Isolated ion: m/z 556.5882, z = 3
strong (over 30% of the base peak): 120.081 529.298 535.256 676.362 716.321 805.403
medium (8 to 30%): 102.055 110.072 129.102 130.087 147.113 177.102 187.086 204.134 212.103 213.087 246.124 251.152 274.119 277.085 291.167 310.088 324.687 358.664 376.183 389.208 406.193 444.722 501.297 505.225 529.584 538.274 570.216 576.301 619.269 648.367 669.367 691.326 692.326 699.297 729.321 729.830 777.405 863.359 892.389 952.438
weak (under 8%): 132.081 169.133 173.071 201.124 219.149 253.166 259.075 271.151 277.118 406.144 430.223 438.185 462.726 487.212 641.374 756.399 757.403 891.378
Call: LRC(cam)VFEM(ox)PNENDK - 99%
Mods: carbamidomethylation on C3 and oxidation on M7
Chemical formula: C69H110N20O24S2
Matched intensity: 63%
Cleavages seen: 9 of 12
From protein: Vesicle-associated membrane protein-associated protein A (VAPA, Q9P0L0)
Residues whose order the peaks leave open: L1-C3, N11-D12
Peak assignments:
imm. E	102.055
imm. F	120.081
y1-H2O	129.102
y1-NH3	130.087
y1	147.113
internal PN	212.103
b2-NH3	253.166
internal EM(ox)-H2O	259.075
internal EM(ox)	277.085
internal FE	277.118
y6^2	358.664
y3	376.183
b3	430.223
y4-H2O	487.212
a4	501.297
y4	505.225
b4	529.298
precursor-CH4SO^3	535.256
internal PNEND	570.216
y5	619.269
a5	648.367
b5	676.362
y6-NH3	699.297
y6	716.321
a6	777.405
b6	805.403
y7	863.359
b7	952.438

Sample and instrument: Organism: Homo sapiens. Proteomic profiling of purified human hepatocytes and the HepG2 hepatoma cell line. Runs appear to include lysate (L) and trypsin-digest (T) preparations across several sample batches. Conditions of this sample: method: Q Exactive, LC-MS/MS. Protease for the digest: trypsin. Fragmentation = HCD.